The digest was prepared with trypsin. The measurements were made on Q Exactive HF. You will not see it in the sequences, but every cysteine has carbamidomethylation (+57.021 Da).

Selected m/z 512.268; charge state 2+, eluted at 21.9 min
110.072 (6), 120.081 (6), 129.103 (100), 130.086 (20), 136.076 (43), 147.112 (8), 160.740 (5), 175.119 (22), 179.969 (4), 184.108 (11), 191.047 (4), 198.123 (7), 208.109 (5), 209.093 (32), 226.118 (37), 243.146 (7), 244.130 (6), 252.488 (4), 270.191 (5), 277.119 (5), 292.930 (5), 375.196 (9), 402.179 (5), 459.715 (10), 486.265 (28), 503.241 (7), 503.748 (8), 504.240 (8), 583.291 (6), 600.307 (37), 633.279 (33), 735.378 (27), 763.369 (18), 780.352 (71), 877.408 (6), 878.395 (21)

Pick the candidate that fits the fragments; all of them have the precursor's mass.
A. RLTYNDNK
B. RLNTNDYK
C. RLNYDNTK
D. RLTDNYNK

Choice D, RLTDNYNK.

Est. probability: 0.90
What each peak is: 129.103 = y1-H2O, 136.076 = imm(Y), 600.307 = b5, 486.265 = b4, 735.378 = a6, 130.086 = y1-NH3, 763.369 = b6, 147.112 = y1, 503.748 = precursor-NH3^2, 243.146 = y2-H2O, 244.130 = y2-NH3, 877.408 = b7, 270.191 = b2